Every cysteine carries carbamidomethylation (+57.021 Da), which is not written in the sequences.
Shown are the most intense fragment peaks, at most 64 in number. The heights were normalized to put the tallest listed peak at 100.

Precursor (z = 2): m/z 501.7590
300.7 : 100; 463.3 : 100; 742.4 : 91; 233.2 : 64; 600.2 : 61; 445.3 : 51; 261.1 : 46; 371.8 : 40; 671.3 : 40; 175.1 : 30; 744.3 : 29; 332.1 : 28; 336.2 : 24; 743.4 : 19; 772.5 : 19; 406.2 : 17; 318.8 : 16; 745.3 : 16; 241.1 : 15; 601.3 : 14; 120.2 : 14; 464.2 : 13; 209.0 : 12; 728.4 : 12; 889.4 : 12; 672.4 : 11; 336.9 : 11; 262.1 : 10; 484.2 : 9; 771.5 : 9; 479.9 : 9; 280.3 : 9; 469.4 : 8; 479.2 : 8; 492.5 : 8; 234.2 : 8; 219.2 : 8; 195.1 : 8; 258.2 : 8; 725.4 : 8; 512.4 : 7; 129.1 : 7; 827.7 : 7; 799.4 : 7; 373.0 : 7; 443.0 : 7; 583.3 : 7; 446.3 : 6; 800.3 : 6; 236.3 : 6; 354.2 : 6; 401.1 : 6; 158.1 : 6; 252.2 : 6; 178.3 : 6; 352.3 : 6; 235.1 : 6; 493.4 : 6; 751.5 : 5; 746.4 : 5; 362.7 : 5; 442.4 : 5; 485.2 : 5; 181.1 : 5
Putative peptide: LFAAHGGSSR [99%]
Theoretical neutral mass: 1001.5043 Da; Share of listed intensity explained: 69%; Bonds covered: 8 of 9; Taxon: Homo sapiens; Peptide ends: one end was not made by the enzyme
Peak identities: 120.2 imm(F), 158.1 y_1-NH3, 175.1 y_1, 233.2 a_2, 261.1 b_2, 262.1 y_2, 300.7 y_6²⁺, 332.1 b_3, 336.2 y_7²⁺, 371.8 y_8²⁺, 406.2 y_4, 445.3 y_9²⁺, 463.3 y_5, 464.2 y_5 M+1, 512.4 a_5, 583.3 y_6-NH3, 600.2 y_6, 601.3 y_6 M+1, 671.3 y_7, 672.4 y_7 M+1, 742.4 y_8, 743.4 y_8 M+1, 889.4 y_9

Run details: The sample was obtained from Homo sapiens. Experimental condition: run type: fraction series; strain: HCCLM3; material: cultured cells; health: hepatocellular carcinoma; medium: DMEM with 10% fetal bovine serum; extract: whole-cell lysate tryptic peptides, high-pH reversed-phase fractionated; fraction: 4. Proteins were cut into peptides with trypsin. The spectra come from Q Exactive HF, and fragmentation was by HCD. Low-resolution MS/MS; allow 0.5 m/z on fragment masses.